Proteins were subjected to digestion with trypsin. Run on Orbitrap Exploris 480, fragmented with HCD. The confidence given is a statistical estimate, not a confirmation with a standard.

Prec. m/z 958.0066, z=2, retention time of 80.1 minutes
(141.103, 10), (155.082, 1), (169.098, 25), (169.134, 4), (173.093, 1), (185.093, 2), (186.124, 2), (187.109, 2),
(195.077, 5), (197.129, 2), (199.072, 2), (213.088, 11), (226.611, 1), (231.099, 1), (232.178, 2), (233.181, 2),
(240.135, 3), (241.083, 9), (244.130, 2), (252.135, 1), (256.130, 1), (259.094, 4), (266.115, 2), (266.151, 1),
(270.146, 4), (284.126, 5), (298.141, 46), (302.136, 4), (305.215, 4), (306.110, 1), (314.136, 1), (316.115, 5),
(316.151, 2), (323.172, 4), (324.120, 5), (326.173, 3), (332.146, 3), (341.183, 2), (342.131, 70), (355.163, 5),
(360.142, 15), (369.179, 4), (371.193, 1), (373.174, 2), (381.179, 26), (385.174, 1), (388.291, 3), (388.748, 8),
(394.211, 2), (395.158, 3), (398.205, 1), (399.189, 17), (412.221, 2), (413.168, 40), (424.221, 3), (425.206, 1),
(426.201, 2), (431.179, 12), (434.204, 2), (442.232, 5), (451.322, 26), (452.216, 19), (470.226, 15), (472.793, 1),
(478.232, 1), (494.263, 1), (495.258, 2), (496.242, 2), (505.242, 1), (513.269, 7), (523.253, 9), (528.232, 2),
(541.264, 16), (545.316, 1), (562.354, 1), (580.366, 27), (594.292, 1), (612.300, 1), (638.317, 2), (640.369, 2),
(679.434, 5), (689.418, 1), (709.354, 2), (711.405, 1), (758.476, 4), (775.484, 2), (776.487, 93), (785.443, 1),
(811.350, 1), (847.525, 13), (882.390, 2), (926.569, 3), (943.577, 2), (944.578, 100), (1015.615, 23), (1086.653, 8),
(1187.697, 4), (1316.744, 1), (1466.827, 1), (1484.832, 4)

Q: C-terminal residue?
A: The residue is lysine (K).

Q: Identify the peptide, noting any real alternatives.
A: [+42.0106]-SETAPAETAAPAPVEK[+304.2071] (high)

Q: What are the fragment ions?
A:
944.58,y6
776.49,y4
342.13,b3-H2O
298.14,int PAE
413.17,b4-H2O
580.37,y2
451.32,y1
169.10,int AP
1015.62,y7
399.19,int ETAP
541.26,int PAETAA
360.14,b3
470.23,int PAETA
847.53,y5
431.18,b4
141.10,int AP-CO
241.08,b2-H2O
1086.65,y8
284.13,int ETA-H2O
679.43,y3
1484.83,y12
302.14,int ETA
259.09,b2
369.18,int APAE
1187.70,y9
758.48,y4-H2O
270.15,int TAP
169.13,int PV-CO
305.22,tag ion
240.14,int APA
326.17,int PVE
332.15,a3
926.57,y6-H2O
528.23,b5
341.18,int TAPA
882.39,b9-H2O
373.17,int AETA
244.13,int TAA
197.13,int PV
562.35,y2-H2O
266.15,int PAP
494.26,int PAPVE
1466.83,y12-H2O
811.35,b8-H2O
231.10,a2
1316.74,y10
173.09,int TA
155.08,int TA-H2O
252.14,int TAP-H2O

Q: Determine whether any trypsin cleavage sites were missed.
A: No missed cleavages.

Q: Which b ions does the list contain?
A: b2, b3, b4 and b5.